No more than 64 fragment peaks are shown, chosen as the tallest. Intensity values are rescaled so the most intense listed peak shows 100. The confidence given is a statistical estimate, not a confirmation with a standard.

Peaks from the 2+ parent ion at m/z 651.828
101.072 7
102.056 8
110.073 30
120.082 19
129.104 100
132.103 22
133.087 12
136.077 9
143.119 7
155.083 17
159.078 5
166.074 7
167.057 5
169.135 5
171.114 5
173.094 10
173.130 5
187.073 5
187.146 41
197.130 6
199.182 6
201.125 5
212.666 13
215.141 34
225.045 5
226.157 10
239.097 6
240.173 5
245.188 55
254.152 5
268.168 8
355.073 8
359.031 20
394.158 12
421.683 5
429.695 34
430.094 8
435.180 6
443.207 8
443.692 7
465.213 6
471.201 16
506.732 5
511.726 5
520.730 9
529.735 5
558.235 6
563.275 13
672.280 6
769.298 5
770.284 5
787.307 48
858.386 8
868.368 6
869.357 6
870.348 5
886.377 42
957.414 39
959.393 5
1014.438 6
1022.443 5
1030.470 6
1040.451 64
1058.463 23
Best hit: GEFHSNDVATLL
Certainty: almost certain
Mods: none | Molecular formula: C57H87N15O20 | Monoisotopic mass: 1301.6252 Da | Matched intensity: 64% | Cleavages seen: 9 of 11 | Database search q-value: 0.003 | Taxon: Homo sapiens | Stretches of unproven order: G1-E2, F3-H4
Fragment ions:
  102.056 imm. E
  110.073 imm. H
  120.082 imm. F
  132.103 y1
  143.119 VA-CO internal
  155.083 AT-H2O internal
  159.078 a2
  171.114 VA internal
  173.094 AT internal
  187.073 b2
  187.146 TL-CO internal
  197.130 TL-H2O internal
  215.141 TL internal
  245.188 y2
  394.158 b7²⁺
  435.180 b8-NH3²⁺
  443.207 a4
  443.692 b8²⁺
  471.201 b4
  520.730 b10-H2O²⁺
  529.735 b10²⁺
  558.235 b5
  672.280 b6
  769.298 b7-H2O
  770.284 b7-NH3
  787.307 b7
  858.386 a8
  868.368 b8-H2O
  869.357 b8-NH3
  870.348 b8-NH3 iso1
  886.377 b8
  957.414 b9
  1030.470 a10
  1040.451 b10-H2O
  1058.463 b10

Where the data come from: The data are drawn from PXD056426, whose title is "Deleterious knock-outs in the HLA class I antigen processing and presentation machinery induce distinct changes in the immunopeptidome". The sample under study is from Homo sapiens. The sample: strain: HAP1; material: cultured cells; extract: HLA class I immunopeptides (W6/32 immunoprecipitation). Keep in mind that nobody digested this sample with a protease before measuring it. Instrument and fragmentation method: Q Exactive HF, HCD.